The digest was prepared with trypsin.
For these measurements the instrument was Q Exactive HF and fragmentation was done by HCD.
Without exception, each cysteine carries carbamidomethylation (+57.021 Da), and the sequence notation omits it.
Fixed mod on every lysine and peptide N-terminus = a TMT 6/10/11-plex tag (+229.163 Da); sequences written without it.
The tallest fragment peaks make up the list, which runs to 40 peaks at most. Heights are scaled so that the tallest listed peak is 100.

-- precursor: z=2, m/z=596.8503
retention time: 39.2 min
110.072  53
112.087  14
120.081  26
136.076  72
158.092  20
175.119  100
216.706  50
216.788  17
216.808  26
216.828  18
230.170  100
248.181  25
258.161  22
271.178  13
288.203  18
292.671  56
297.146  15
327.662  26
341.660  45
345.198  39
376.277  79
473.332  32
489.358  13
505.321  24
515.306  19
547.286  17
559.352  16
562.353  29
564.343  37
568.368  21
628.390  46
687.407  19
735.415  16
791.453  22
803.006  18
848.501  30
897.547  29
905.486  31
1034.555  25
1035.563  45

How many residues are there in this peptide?
It contains 8 residues.

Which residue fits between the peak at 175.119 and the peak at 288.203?
The observed gap, 113.084, agrees with the residue mass of leucine or isoleucine (L/I), 113.084.

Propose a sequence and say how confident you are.
DIGLYNLR
Certainty: 0.99

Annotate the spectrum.
112.09 (R-NH3 immonium) | 136.08 (Y immonium) | 158.09 (y(1)-NH3) | 175.12 (y(1)) | 230.17 (tag ion) | 271.18 (y(2)-NH3) | 288.20 (y(2)) | 345.20 (b(1)) | 515.31 (b(3)) | 628.39 (b(4)) | 735.42 (y(6)) | 791.45 (b(5)) | 848.50 (y(7)) | 905.49 (b(6))

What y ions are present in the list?
y1, y2, y6 and y7.

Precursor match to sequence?
The mass error is +3.8 ppm, as the calculated m/z is 596.8480.

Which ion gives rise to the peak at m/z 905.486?
The peak at m/z 905.486 is b(6): the first 6 residues (DIGLYN), charge 1+.

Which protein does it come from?
Insulin-like growth factor 1 receptor (Igf1r, P24062), residues 127 to 134.